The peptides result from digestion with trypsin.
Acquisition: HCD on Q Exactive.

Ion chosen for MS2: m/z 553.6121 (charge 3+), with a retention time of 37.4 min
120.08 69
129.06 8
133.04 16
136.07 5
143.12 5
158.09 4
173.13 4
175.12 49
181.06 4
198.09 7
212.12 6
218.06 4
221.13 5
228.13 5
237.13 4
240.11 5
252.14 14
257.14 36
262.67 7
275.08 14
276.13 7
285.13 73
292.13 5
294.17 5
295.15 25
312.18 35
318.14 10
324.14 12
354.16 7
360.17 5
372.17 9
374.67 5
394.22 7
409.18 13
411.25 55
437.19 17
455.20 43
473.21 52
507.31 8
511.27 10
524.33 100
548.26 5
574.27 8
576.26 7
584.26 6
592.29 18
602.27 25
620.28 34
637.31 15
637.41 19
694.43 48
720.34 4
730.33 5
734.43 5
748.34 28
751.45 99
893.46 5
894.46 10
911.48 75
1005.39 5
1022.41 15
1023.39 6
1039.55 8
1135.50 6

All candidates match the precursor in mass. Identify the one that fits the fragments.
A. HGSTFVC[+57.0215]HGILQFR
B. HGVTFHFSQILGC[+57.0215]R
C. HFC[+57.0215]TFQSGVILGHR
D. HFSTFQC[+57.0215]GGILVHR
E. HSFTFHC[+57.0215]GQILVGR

It is D, HFSTFQC[+57.0215]GGILVHR.

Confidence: almost certain
Annotation: imm. F (120.08) | imm. C(cam) (133.04) | y1-NH3+ (158.09) | y1+ (175.12) | int(C[+57.0215]G) (218.06) | int(GGI) (228.13) | int(VH) (237.13) | a2+ (257.14) | y4++ (262.67) | int(C[+57.0215]GG) (275.08) | int(FQ) (276.13) | b2+ (285.13) | y2-H2O+ (294.17) | y2-NH3+ (295.15) | y2+ (312.18) | b3-H2O+ (354.16) | b3+ (372.17) | b6++ (374.67) | y3-NH3+ (394.22) | y3+ (411.25) | b4-H2O+ (455.20) | b4+ (473.21) | y4-NH3+ (507.31) | y4+ (524.33) | a5+ (592.29) | b5-H2O+ (602.27) | b5+ (620.28) | y5+ (637.41) | y6+ (694.43) | a6+ (720.34) | b6-H2O+ (730.33) | y7-NH3+ (734.43) | b6+ (748.34) | y7+ (751.45) | y8-NH3+ (894.46) | y8+ (911.48) | b9-NH3+ (1005.39) | b9+ (1022.41) | y9+ (1039.55) | b10+ (1135.50)